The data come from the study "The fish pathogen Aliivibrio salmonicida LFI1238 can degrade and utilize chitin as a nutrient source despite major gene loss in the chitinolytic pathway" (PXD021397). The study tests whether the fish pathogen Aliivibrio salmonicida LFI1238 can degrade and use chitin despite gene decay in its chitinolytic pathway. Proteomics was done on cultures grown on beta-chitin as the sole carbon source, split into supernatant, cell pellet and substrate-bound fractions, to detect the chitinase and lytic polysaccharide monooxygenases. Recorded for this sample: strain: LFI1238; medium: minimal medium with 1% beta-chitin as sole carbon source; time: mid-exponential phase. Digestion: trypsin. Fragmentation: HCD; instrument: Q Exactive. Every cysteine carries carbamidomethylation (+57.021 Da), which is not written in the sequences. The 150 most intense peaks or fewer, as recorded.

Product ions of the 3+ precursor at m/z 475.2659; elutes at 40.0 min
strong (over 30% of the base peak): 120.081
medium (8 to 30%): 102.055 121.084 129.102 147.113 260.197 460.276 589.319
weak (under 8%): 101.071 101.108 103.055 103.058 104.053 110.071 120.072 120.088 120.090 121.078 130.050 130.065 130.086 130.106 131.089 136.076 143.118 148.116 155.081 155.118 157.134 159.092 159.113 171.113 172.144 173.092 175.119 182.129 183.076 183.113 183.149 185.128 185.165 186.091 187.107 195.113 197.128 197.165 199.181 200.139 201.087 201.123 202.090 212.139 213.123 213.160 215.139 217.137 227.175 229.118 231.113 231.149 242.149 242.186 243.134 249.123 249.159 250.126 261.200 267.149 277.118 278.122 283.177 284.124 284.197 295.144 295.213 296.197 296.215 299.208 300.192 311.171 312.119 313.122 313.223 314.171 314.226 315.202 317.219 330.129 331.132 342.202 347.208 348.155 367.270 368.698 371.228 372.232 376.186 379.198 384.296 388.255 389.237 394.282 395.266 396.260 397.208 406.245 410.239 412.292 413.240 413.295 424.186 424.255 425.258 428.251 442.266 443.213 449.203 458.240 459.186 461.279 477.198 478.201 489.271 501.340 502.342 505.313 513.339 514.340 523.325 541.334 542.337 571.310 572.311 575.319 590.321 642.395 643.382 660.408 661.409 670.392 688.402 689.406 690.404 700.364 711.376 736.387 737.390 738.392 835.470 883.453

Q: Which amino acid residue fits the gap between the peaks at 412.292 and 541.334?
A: The spacing of 129.042 matches glutamate (E), whose residue mass is 129.043.

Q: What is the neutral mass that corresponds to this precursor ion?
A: Result 1422.776 Da; calc: (m/z − 1.00728) × 3.

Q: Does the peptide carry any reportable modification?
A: No modifications to list.

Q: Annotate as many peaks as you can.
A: 120.081 = imm(F); 260.197 = y2; 102.055 = imm(E); 129.102 = y1-H2O; 147.113 = y1; 589.319 = y5; 460.276 = y4; 541.334 = b5; 130.086 = y1-NH3; 688.402 = b6; 736.387 = y6; 277.118 = int. EF; 201.087 = int. EA; 412.292 = b4; 330.129 = int. EAE; 249.123 = int. EF-CO; 571.310 = y5-H2O; 267.149 = int. FF-CO; 590.321 = y5 13C; 313.223 = b3; 183.076 = int. EA-H2O; 737.390 = y6 13C; 371.228 = y3-H2O; 312.119 = int. EAE-H2O; 213.160 = int. LV; 348.155 = int. FEA; 542.337 = b5 13C; 295.213 = b3-H2O; 461.279 = y4 13C; 200.139 = b2; 477.198 = int. FEAE; 689.406 = b6 13C; 229.118 = int. VE; 185.128 = int. AL; 185.165 = int. LV-CO; 173.092 = int. EA-CO; 384.296 = a4; 242.186 = y2-H2O; 261.200 = y2 13C; 660.408 = a6; 342.202 = int. LVE; 413.295 = b4 13C; 523.325 = b5-H2O; 389.237 = y3; 513.339 = a5; 284.197 = int. ALV; 183.113 = b2-NH3; 883.453 = y7; 572.311 = y5-H2O 13C; 182.129 = b2-H2O; 215.139 = int. EI-CO; 314.171 = int. AEI; 243.134 = int. EI; 157.134 = int. AL-CO; 295.144 = int. FF; 278.122 = int. EF 13C; 368.698 = y6^2+; 148.116 = y1 13C; 201.123 = int. VE-CO; 478.201 = int. FEAE 13C; 331.132 = int. EAE 13C; 514.340 = a5 13C; 101.108 = a1; 489.271 = int. LVEF; 670.392 = b6-H2O; 442.266 = y4-H2O; 172.144 = a2; 835.470 = b7; 413.240 = int. ALVE; 250.126 = int. EF-CO 13C; 394.282 = b4-H2O; 661.409 = a6 13C; 395.266 = b4-NH3; 131.089 = y1-NH3 13C; 424.186 = int. EFF; 103.058 = imm(E) 13C; 372.232 = y3-H2O 13C; 443.213 = int. EAEI; 313.122 = int. EAE-H2O 13C; 314.226 = b3 13C; 296.197 = b3-NH3; 202.090 = int. EA 13C; 376.186 = int. VEF; 738.392 = y6 13C2; 296.215 = b3-H2O 13C; 690.404 = b6 13C2

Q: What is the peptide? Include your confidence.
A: KALVEFFEAEIK
Confidence in the match: secure, 99%

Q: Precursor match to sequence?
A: m/z (calc) = 475.2659; error = 0.0 ppm.